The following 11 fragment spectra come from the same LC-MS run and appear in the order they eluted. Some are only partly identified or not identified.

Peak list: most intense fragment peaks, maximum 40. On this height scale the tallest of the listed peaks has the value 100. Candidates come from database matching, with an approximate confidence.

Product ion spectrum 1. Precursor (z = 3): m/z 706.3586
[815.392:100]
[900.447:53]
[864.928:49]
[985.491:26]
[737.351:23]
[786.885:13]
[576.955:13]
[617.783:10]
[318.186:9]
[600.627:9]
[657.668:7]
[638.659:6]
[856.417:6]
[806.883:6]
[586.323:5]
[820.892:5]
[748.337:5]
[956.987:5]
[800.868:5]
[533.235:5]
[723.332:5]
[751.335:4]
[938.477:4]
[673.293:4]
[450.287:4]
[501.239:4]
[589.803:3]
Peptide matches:
1. FGLAVGVH[Carbamidomethyl]NEEGRDEFRK: 10%
2. FGLAVGVHNE[Carbamidomethyl]EGRDEFRK: 5%
3. FGLAVGVHNEE[Carbamidomethyl]GRDEFRK: 5%
4. FGLAVGVHNEEGRDE[Carbamidomethyl]FRK: 5%
Same sequence; the site is what is uncertain.
Fragment matches (first sequence): y3+ at 450.287, y11++ at 737.351, y12++ at 786.885, y13++ at 815.392, y14++ at 864.928, y15++ at 900.447, y16++ at 956.987, y17++ at 985.491, b3+ at 318.186, y13-NH3++ at 806.883, y14-NH3++ at 856.417

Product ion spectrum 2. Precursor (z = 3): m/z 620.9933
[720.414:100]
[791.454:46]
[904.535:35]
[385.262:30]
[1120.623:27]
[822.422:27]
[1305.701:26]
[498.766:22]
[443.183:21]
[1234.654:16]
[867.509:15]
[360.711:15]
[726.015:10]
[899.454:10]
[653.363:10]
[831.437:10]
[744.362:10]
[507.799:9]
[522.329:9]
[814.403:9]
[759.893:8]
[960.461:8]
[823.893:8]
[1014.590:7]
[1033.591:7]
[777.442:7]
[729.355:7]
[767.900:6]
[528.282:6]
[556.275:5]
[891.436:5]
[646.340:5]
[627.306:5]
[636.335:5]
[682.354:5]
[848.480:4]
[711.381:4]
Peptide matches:
1. [Carbamidomethyl]-AAQDIANSELAPTHPIR: 65%
Fragment matches: y3+ at 385.262, y6+ at 720.414, y6++ at 360.711, y7+ at 791.454, y8+ at 904.535, y9+ at 1033.591, y10+ at 1120.623, y11+ at 1234.654, y12+ at 1305.701, y15++ at 831.437, b4+ at 443.183, b5+ at 556.275, b6+ at 627.306, y15-H2O++ at 822.422, a5+ at 528.282

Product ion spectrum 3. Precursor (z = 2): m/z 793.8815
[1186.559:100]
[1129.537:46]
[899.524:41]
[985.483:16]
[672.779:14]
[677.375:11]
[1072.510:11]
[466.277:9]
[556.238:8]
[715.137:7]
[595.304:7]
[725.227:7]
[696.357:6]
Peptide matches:
1. TADLGGSSTTTEFTKA: 90%
Fragment matches: y5+ at 595.304, y6+ at 696.357, y9+ at 985.483, y10+ at 1072.510, y11+ at 1129.537, y12+ at 1186.559

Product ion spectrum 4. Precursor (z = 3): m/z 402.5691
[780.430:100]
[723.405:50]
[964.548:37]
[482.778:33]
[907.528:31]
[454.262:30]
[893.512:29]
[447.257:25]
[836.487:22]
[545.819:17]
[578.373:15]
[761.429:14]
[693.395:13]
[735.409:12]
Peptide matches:
1. AGIALSDK[Carbamidomethyl]FVK: 60%
2. AGIALSDKFVK[Carbamidomethyl]: 5%
Same sequence; the site is what is uncertain.
Fragment matches (first sequence): y4+ at 578.373, y5+ at 693.395, y6+ at 780.430, y7+ at 893.512, y7++ at 447.257, y8+ at 964.548, y8++ at 482.778

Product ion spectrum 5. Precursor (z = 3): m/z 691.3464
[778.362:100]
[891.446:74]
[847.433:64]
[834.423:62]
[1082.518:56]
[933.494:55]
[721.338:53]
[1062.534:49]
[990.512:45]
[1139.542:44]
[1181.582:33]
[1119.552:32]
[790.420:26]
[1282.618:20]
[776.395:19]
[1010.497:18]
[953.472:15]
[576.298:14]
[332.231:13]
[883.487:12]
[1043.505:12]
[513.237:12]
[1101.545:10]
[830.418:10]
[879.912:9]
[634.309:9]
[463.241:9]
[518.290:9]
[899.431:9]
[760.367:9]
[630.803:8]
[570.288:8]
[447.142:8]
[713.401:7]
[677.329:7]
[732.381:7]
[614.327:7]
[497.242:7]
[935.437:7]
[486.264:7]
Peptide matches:
1. FKEISNAYEVLSDDEK[Carbamidomethyl]K: 65%
2. FKEISNAYEVLSDDEKK[Carbamidomethyl]: 5%
Same sequence; the site is what is uncertain.
Fragment matches (first sequence): y2+ at 332.231, y4+ at 576.298, y6+ at 778.362, y7+ at 891.446, y8+ at 990.512, y9+ at 1119.552, y10+ at 1282.618, y11++ at 677.329, y14++ at 834.423, b4+ at 518.290, b7+ at 790.420, b8+ at 953.472, b9+ at 1082.518, b10+ at 1181.582, y9-H2O+ at 1101.545

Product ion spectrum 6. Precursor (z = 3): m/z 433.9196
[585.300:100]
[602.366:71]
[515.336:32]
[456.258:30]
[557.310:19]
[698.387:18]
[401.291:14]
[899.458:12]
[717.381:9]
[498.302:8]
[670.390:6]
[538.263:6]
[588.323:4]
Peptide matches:
1. IRADEISNIIR: 99%
Fragment matches: y3+ at 401.291, y4+ at 515.336, y5+ at 602.366, b4+ at 456.258, b5+ at 585.300, b6+ at 698.387, b8+ at 899.458, y4-NH3+ at 498.302, a5+ at 557.310, a6+ at 670.390

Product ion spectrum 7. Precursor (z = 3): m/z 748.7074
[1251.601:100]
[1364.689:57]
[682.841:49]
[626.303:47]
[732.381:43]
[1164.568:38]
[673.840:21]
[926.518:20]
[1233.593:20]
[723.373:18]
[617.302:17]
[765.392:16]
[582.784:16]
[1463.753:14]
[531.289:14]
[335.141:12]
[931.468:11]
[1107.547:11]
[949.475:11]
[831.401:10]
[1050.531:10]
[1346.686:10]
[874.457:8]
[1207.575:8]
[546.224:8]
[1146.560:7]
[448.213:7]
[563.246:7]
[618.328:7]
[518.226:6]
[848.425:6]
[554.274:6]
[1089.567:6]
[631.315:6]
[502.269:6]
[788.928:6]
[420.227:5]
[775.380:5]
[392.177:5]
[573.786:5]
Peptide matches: no confident match

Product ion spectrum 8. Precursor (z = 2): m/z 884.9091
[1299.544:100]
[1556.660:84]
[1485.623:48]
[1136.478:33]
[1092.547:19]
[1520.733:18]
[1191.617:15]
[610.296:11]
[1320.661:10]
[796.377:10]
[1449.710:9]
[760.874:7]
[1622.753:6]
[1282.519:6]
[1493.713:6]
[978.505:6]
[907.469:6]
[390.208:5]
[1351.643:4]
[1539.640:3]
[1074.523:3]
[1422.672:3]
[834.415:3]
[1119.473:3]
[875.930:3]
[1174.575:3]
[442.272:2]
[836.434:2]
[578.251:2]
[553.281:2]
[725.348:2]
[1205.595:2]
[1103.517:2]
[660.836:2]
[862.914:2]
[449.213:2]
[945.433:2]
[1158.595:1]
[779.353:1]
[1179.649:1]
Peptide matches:
1. VIAWYD[Dehydrated]NEWGYSQR: 65%
2. VIAWYDNE[Dehydrated]WGYSQR: 25%
Same sequence; the site is what is uncertain.
Fragment matches (first sequence): y3+ at 390.208, y5+ at 610.296, y6+ at 796.377, y9+ at 1136.478, y10+ at 1299.544, y11+ at 1485.623, y12+ at 1556.660, y6-NH3+ at 779.353, y10-NH3+ at 1282.519, y12-NH3+ at 1539.640

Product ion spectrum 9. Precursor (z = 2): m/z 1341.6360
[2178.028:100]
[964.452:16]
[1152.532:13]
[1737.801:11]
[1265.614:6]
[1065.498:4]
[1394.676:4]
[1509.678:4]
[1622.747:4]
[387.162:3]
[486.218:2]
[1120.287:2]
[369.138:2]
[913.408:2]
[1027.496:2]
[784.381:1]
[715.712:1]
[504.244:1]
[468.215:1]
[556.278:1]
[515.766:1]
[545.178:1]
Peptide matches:
1. ETSSVPITEDLDELSTPNTYNEAR selected as M+1: 90%
Fragment matches: y8+ at 964.452, y9+ at 1065.498, y10+ at 1152.532, y11+ at 1265.614, y12+ at 1394.676, y13+ at 1509.678, y15+ at 1737.801, y19+ at 2178.028, b5-H2O+ at 486.218

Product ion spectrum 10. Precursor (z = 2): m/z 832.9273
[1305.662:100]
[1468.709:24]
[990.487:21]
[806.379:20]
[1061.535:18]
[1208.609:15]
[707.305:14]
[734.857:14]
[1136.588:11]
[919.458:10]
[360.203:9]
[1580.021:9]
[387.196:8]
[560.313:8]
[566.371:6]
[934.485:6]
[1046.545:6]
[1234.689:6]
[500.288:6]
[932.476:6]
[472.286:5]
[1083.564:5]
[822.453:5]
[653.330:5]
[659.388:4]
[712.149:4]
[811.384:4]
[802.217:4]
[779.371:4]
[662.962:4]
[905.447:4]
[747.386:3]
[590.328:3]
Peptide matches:
1. PVYPFAAIVGQDEMK: 99%
Fragment matches: y6+ at 707.305, y7+ at 806.379, y8+ at 919.458, y9+ at 990.487, y10+ at 1061.535, y11+ at 1208.609, y12+ at 1305.662, y12++ at 653.330, y13+ at 1468.709, y13++ at 734.857, int PFAAI at 500.288

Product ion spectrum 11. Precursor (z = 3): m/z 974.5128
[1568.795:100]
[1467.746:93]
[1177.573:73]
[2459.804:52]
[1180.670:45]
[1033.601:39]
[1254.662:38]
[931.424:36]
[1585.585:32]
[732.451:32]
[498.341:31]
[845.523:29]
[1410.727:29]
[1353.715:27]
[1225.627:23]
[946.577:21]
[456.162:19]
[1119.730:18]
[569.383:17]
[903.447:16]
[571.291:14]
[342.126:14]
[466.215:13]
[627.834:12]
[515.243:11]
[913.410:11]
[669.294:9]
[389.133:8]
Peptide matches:
1. EADM[Oxidation]VNRVPLIVTGN[Deamidated]DFSTLYAPLIR: 95%
Fragment matches: y4+ at 498.341, y5+ at 569.383, y6+ at 732.451, y7+ at 845.523, y8+ at 946.577, y9+ at 1033.601, y10+ at 1180.670, y12+ at 1410.727, y13+ at 1467.746, y14+ at 1568.795, b8+ at 931.424, b8++ at 466.215, b10++ at 571.291, b11+ at 1254.662, b11++ at 627.834, b12+ at 1353.715, b8-H2O+ at 913.410, int TGN[Deamidated]D at 389.133

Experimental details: Organism: Arabidopsis thaliana. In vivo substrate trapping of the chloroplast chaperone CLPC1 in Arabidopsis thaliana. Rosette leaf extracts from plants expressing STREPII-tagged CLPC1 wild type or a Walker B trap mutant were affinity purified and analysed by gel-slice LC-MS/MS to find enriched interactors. The sample: material: rosette leaf, StrepTactin affinity eluate. Peptides were produced with trypsin as the protease. Acquisition was done on Q Exactive.